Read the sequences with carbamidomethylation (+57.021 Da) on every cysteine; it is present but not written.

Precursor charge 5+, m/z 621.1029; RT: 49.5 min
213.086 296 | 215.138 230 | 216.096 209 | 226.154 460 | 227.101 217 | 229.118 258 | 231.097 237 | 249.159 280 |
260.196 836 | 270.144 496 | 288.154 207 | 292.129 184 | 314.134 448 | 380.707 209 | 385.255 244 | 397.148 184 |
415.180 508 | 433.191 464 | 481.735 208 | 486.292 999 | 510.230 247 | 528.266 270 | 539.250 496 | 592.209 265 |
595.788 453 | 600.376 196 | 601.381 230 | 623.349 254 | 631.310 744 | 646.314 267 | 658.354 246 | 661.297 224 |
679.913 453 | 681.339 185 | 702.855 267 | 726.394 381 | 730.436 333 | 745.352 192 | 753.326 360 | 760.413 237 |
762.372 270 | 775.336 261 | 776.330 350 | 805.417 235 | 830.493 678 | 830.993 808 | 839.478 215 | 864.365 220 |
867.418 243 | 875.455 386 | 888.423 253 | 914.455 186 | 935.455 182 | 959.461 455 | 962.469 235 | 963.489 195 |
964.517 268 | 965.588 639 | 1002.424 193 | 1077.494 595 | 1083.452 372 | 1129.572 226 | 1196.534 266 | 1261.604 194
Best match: TTETIDSQGWLHSGDIVAIDSDHHPEIK (90%)
Modified residues: none
Formula: C134H205N37O48
Precursor error: +1.4 ppm
Share of listed intensity explained: 36%
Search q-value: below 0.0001
Species: Phaeodactylum tricornutum
Peak assignments: 486.292 [y4], 260.196 [y2], 631.310 [y11 2+], 1077.494 [y9], 415.180 [b4-H2O], 539.250 [y9 2+], 433.191 [b4], 595.788 [y10 2+], 314.134 [b3-H2O], 528.266 [b5-H2O], 623.349 [y5], 760.413 [y6], 962.469 [y8], 661.297 [b6], 380.707 [y6 2+], 481.735 [y8 2+], 1261.604 [y11], 397.148 [internal HSGD], 935.455 [y17 2+]

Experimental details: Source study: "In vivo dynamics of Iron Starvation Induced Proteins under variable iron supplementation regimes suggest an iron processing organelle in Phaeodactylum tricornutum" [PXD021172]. The material is from Phaeodactylum tricornutum. Conditions of this sample: material: cells. The digesting enzyme was trypsin. Spectra were acquired on Q Exactive Plus.